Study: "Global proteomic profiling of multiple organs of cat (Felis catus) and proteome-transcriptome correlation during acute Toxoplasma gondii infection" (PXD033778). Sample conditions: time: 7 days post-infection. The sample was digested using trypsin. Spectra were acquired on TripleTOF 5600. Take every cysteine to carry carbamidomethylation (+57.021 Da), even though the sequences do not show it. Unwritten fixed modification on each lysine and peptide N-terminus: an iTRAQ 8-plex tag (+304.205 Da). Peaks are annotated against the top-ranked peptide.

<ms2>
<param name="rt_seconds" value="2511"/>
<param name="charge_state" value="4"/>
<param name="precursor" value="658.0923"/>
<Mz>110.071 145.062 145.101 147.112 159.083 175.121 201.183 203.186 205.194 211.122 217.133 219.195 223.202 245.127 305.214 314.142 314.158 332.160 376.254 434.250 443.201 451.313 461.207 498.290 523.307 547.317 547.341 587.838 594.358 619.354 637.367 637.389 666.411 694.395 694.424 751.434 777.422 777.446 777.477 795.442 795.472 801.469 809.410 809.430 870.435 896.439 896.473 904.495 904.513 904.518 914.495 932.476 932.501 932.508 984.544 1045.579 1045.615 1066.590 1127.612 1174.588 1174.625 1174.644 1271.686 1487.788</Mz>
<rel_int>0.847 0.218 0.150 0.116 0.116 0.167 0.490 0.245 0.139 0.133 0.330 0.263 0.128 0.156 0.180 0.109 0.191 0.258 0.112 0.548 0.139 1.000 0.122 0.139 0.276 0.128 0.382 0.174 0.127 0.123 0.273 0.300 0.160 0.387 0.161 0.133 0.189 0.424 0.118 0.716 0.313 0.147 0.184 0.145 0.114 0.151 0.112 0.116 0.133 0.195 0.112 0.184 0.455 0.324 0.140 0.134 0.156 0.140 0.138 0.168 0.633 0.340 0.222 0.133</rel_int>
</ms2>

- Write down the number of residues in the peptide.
  Residues: 18.

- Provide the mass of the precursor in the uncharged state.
  Neutral mass: 2628.340 Da; formula: (m/z − 1.00728) × 4.

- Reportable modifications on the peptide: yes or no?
  No modifications to list.

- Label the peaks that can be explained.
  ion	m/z
y1	451.313
y3	637.389
y5	809.430
y6	896.473
b1	434.250
b2	547.341
b3	694.395
b4	795.442
b5	932.508
b6	1045.615
b6(2+)	523.307
b7	1174.644
b8	1271.686
b4-H2O	777.446
b5-H2O	914.495
b10-H2O	1487.788
a3	666.411
a5	904.518
int. SG	145.062
int. PF-CO	217.133
int. PF	245.127
int. PFS	332.160
immonium H	110.071
intact tag	305.214

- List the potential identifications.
  EIFTHLEPFSEVSGDGEK [99%]

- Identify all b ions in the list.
  b1, b2, b3, b4, b5, b6, b7 and b8.

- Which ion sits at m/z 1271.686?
  The peak at m/z 1271.686 is assigned to b8, which represents the first 8 residues (EIFTHLEP), charge 1+.

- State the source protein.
  DENN domain containing 10 (DENND10, A0ABI7WSL8), residues 380 to 397.